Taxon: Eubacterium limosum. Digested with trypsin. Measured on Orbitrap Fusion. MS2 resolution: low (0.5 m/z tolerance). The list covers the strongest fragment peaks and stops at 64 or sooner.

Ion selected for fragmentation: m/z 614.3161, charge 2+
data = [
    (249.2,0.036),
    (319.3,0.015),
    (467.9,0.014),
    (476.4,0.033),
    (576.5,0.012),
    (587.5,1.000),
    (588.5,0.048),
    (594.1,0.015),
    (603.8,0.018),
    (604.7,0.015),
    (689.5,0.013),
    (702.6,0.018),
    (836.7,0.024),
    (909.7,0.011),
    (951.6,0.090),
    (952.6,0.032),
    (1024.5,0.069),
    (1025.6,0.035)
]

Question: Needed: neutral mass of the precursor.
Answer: It comes to 1226.618 Da, via (m/z − 1.00728) × 2.

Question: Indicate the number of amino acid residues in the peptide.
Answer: Residue count: 10.

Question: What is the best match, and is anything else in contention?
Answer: YIDFLKEDGK
Est. probability: 0.99
Runners-up: -

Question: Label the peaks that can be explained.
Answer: 951.6 = y(8), 1024.5 = b(8), 249.2 = a(2), 1025.6 = b(8) isotope, 476.4 = y(8)^2, 952.6 = y(8) isotope, 836.7 = y(7), 319.3 = y(3)

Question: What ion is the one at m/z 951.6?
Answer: m/z 951.6 is y(8): the last 8 residues (DFLKEDGK), charge 1+.